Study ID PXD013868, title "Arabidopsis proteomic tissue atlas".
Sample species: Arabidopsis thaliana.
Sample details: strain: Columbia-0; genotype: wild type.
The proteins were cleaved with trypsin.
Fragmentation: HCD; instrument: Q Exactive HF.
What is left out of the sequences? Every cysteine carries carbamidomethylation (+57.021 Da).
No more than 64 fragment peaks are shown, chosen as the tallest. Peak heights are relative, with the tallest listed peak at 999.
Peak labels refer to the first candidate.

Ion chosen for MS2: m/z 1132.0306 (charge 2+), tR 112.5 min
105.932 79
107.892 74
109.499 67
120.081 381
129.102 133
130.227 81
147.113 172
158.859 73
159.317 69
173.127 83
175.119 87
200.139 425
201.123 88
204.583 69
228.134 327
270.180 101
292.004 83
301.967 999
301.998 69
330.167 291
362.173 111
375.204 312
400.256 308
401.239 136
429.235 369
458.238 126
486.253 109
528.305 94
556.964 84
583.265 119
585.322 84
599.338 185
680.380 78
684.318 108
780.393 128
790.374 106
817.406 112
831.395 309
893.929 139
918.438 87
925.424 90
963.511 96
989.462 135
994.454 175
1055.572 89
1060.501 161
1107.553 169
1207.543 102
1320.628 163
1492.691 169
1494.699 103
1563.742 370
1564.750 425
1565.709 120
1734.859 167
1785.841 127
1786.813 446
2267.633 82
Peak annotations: y1 +R at 175.12, y3 +AE at 375.20, y8 at 790.37, y9 +Q at 918.44, y10 +A at 989.46, y11 +A at 1060.50, y12 +M(+15.99) at 1207.54, y13 +L at 1320.63, b2 +IS at 201.12, b6-H2O at 583.27, b9-H2O at 925.42, a2 at 173.13
Best match: ISDGDLQDVLM(+15.99)AAQAAADSAER - 0.90
Elemental formula: C91H151N27O38S | Calculated monoisotopic mass: 2262.0434 Da